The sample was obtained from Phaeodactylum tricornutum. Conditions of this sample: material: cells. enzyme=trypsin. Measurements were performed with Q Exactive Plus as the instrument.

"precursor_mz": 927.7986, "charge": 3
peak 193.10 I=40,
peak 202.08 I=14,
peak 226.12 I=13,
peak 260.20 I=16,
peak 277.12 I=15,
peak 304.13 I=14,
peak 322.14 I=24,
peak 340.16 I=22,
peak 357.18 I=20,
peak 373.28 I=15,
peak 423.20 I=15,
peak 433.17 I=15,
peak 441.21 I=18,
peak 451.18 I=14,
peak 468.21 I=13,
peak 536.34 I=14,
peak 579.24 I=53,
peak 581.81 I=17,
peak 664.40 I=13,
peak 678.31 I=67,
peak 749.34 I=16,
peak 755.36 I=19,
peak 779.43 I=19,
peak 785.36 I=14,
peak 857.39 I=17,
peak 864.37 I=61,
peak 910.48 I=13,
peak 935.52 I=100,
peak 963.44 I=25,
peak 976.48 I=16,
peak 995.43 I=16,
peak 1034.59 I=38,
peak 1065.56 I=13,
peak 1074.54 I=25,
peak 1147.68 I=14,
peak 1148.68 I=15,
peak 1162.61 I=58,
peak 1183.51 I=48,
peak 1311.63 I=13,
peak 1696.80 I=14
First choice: (cam)-YTEQVADVPAGNTC(cam)ALVGVDQYLLK [75%]
Precursor neutral mass: 2780.374 Da
Identified fragments: 193.10 a1, 226.12 int. PAG, 260.20 y2, 304.13 b2-H2O, 322.14 b2, 340.16 int. PAGN, 357.18 int. EQV, 373.28 y3, 433.17 b3-H2O, 441.21 int. PAGNT, 451.18 b3, 536.34 y4, 579.24 b4, 664.40 y5, 678.31 b5, 749.34 b6, 779.43 y6, 864.37 b7, 935.52 y8, 963.44 b8, 1034.59 y9, 1147.68 y10